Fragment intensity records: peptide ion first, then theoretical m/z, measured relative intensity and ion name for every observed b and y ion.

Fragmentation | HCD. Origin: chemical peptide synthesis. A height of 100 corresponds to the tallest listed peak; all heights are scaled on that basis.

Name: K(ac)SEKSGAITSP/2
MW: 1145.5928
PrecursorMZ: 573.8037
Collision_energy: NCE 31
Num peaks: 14
116.071 100 y1
203.103 77 y2
258.145 10 b2
304.150 3 y3
365.690 5 b7^2+
387.187 10 b3
422.232 5 b8^2+
472.756 17 b9^2+
516.272 4 b10^2+
602.314 4 b5
730.373 35 b7
843.457 49 b8
944.505 31 b9
1031.537 26 b10

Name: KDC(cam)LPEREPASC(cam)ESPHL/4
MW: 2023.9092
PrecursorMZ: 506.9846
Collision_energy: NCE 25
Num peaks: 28
132.102 11 y1
227.126 3 y4^2+
244.129 3 b2
269.161 20 y2
343.499 4 b8^3+
366.214 19 y3
371.663 20 y6^2+
375.850 4 b9^3+
399.529 2 b10^3+
404.160 9 b3
415.179 26 y7^2+
428.540 14 b11^3+
453.246 28 y4
503.565 3 y13^3+
514.745 50 b8^2+
517.244 6 b4
563.271 22 b9^2+
582.288 53 y5
598.790 100 b10^2+
642.306 63 b11^2+
706.317 3 y12^2+
722.321 19 b12^2+
742.319 21 y6
743.339 8 b6
754.844 7 y13^2+
786.843 6 b13^2+
829.351 13 y7
830.359 6 b14^2+

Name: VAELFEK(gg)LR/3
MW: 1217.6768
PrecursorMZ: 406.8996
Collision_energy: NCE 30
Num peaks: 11
171.113 41 b2
175.119 40 y1
288.203 37 y2
300.155 25 b3
403.730 14 y5^2+
413.239 6 b4
460.272 10 y6^2+
530.341 73 y3
659.383 89 y4
806.452 100 y5
919.536 38 y6

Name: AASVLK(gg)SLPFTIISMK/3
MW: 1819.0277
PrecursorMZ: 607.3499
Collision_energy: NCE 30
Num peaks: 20
143.081 16 b2
147.113 6 y1
230.114 7 b3
278.153 4 y2
329.182 7 b4
365.185 11 y3
442.266 5 b5
468.765 55 y8^2+
478.269 12 y4
591.353 9 y5
684.404 5 b6
689.892 10 y11^2+
692.401 28 y6
746.434 14 y12^2+
771.436 10 b7
839.470 24 y7
884.520 11 b8
936.522 100 y8
1049.606 5 y9
1136.638 14 y10

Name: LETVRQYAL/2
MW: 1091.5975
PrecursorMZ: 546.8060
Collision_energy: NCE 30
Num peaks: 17
132.102 32 y1
203.139 23 y2
243.134 52 b2
344.182 11 b3
364.208 7 b6^2+
366.202 4 y3
445.740 7 b7^2+
481.259 6 b8^2+
490.264 3 y8^2+
599.351 6 b5
650.362 16 y5
727.410 18 b6
749.430 12 y6
850.478 100 y7
890.473 26 b7
961.510 31 b8
979.521 20 y8